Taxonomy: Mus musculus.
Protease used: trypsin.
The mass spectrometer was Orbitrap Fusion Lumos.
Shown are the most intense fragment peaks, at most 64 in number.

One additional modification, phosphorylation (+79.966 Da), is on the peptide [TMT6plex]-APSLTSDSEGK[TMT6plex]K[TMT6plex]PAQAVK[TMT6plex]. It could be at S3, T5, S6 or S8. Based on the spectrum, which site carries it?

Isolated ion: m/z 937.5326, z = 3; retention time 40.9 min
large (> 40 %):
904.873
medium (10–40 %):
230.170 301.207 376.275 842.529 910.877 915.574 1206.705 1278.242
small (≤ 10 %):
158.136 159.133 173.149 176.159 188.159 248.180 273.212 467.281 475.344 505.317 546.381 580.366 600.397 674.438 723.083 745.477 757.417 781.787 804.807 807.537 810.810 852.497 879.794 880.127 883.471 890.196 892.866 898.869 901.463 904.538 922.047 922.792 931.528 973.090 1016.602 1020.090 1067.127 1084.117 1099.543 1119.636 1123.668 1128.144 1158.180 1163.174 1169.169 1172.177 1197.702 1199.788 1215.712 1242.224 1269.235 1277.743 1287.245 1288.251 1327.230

S3 carries the modification: [TMT6plex]-APS[Phospho]LTSDSEGK[TMT6plex]K[TMT6plex]PAQAVK[TMT6plex]. Ion(s) y14^2+ at 1067.127 and y15^2+ at 1123.668: match for S3, no match for T5. y13^2+ at 1016.602, y14^2+ at 1067.127 and y15^2+ at 1123.668 can be matched with the modification on S3, but not with it on S6. Fits S3, not S8: y11^2+ at 915.574, y14^2+ at 1067.127 and y15^2+ at 1123.668.

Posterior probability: 99%
Fragment ions: cleaved tag = 230.170, a1 = 273.212, b1 = 301.207, y1 = 376.275, b3-H3PO4 = 467.281, y2 = 475.344, y3 = 546.381, b4-H3PO4 = 580.366, y7^2+ = 600.397, y4 = 674.438, y5 = 745.477, b11-H3PO4^2+ = 757.417, y9^2+ = 807.537, y6 = 842.529, b7-H3PO4 = 883.471, prec-H3PO4^3+ = 904.873, y11^2+ = 915.574, prec-H2O^3+ = 931.528, y12^2+ = 973.090, y13^2+ = 1016.602, b14-H3PO4^2+ = 1020.090, y14^2+ = 1067.127, b15-H3PO4^2+ = 1084.117, b9-H3PO4 = 1099.543, b16-H3PO4^2+ = 1119.636, y15^2+ = 1123.668, y16-H3PO4^2+ = 1158.180, b17-H3PO4^2+ = 1169.169, y7 = 1199.788, y17-H3PO4^2+ = 1206.705